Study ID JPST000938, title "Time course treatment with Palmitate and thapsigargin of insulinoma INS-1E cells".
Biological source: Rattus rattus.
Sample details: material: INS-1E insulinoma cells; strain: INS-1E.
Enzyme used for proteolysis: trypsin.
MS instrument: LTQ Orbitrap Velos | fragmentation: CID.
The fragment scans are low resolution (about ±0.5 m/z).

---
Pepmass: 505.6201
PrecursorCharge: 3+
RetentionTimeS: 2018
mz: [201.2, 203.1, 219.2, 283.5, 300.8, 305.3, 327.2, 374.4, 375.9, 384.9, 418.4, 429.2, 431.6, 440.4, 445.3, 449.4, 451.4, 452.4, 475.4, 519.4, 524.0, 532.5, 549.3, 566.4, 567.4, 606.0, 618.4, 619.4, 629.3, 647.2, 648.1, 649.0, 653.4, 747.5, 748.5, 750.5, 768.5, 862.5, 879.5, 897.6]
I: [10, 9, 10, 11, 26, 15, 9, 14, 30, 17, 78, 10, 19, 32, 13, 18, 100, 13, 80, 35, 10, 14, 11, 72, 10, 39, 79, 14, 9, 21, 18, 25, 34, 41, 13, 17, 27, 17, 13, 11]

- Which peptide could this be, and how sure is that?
  (itraq8)-ITVEDSDK(itraq8)
ID confidence: 0.99

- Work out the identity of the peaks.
  327.2: y3++ | 374.4: b4++ | 375.9: y4-H2O++ | 384.9: y4++ | 418.4: b1 | 440.4: y5-H2O++ | 449.4: y5++ | 451.4: y1 | 452.4: y1 isotope | 475.4: b6++ | 519.4: b2 | 524.0: b7-H2O++ | 549.3: y7++ or y2-NH3 | 566.4: y2 | 567.4: y2 isotope | 618.4: b3 | 619.4: b3 isotope | 653.4: y3 | 747.5: b4 | 748.5: b4 isotope | 750.5: y4-H2O | 768.5: y4 | 862.5: b5 | 879.5: y5-H2O | 897.6: y5

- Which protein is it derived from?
  Mitochondrial disaggregase (Clpb, Q9WTT2, Rattus norvegicus), residues 621 to 628 (other genes whose proteins hold it: 1).

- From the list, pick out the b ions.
  b1, b2, b3, b4, b5 and b6.

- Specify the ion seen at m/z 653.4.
  The annotation at m/z 653.4 is y3, which stands for the last 3 residues (SDK), charge 1+.

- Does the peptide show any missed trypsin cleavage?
  No missed cleavages.